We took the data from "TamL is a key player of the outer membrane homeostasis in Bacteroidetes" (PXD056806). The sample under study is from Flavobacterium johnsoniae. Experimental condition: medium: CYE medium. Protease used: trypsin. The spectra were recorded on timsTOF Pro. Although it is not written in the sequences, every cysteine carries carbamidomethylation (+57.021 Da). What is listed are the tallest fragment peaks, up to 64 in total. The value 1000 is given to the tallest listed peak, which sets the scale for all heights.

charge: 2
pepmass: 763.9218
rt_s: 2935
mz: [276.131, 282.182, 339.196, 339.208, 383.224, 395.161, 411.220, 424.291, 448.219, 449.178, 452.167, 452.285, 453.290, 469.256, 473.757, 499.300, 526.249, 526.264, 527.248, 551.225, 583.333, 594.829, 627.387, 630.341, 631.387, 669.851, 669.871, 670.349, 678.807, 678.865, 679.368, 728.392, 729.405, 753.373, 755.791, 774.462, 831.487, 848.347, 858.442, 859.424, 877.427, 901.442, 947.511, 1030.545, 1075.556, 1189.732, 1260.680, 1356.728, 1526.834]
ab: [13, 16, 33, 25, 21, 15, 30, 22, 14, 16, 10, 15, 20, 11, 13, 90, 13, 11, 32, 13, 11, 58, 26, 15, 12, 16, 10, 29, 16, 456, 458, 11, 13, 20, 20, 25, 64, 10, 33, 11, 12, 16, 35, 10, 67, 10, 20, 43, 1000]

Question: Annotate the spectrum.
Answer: 282.18: PAI internal; 339.21: b4; 424.29: a5; 448.22: DGFK internal; 452.29: b5; 473.76: y8^2+; 499.30: y4; 526.25: PAIED internal; 594.83: y10^2+; 627.39: y5; 630.34: y11^2+; 669.87: y12-H2O^2+; 670.35: y12-NH3^2+; 678.87: y12^2+; 679.37: y12^2+ M+1; 728.39: y13^2+; 753.37: b8; 774.46: y6; 831.49: y7; 1075.56: y9; 1356.73: y12; 1526.83: prec

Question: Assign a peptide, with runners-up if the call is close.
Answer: AVPAIEDGFKPVQR
How sure: firm

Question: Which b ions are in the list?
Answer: b4, b5 and b8.

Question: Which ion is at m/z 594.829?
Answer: m/z 594.829 is due to y10^2+, that is, the last 10 residues (IEDGFKPVQR), charge 2+.